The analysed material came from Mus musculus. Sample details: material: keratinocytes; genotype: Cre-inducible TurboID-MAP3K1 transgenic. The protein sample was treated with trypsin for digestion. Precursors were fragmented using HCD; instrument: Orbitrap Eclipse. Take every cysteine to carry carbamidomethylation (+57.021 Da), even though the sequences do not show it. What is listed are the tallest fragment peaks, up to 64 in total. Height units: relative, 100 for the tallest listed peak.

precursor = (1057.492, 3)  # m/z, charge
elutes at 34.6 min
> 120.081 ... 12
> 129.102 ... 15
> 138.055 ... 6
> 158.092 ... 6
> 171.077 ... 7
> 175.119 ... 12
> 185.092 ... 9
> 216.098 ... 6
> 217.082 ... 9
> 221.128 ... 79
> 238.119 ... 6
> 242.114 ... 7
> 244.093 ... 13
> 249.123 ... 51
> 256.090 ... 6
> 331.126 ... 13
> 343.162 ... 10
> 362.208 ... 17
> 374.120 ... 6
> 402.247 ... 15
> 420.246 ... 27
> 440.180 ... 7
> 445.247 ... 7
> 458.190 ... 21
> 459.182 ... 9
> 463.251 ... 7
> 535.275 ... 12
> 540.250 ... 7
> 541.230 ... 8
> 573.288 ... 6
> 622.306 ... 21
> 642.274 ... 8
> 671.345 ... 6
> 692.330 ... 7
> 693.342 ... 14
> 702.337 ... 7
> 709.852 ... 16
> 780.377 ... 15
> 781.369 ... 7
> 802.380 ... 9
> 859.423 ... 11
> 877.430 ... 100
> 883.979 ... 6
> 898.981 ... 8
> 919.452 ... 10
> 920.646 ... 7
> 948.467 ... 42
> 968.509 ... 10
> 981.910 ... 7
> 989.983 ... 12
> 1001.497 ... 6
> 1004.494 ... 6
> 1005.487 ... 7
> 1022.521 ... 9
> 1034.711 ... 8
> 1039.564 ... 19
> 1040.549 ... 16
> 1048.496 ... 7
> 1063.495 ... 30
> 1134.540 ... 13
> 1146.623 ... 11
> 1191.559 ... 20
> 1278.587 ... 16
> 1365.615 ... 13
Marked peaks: y4 (420.25) | y5 +D (535.28) | y6 +S (622.31) | y7 +A (693.34) | y8 +S (780.38) | y9 +P (877.43) | y10 +A (948.47) | y11 +D (1063.50) | y12 +A (1134.54) | y13 +G (1191.56) | y14 +S (1278.59) | y15 +S (1365.62) | b2 +TF (249.12) | b3 +L (362.21) | b4 +T (463.25) | b6 +ND (692.33) | b8 +QV (919.45) | b10 +KV (1146.62) | y1-H2O (129.10) | y9-H2O (859.42) | b4-H2O (445.25) | b7-H2O (802.38) | a2 (221.13) | int. PS (185.09) | int. TN (216.10) | int. TD (217.08) | int. DQ (244.09) | int. TND (331.13) | int. DQV (343.16) | int. DEE (374.12) | int. PSASD (458.19) | int. TNDQ (459.18) | F immonium (120.08)
Proposed sequence: TFLTNDQVKVTDEENASSGADAPSASDTTAK (99%)
Elemental formula: C130H208N36O56
Backbone bonds with an ion: 18 of 30
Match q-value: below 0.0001
Protein match: E3 SUMO-protein ligase RanBP2 (Ranbp2, Q9ERU9)
Protein positions: 2019-2049
Taxon: Mus musculus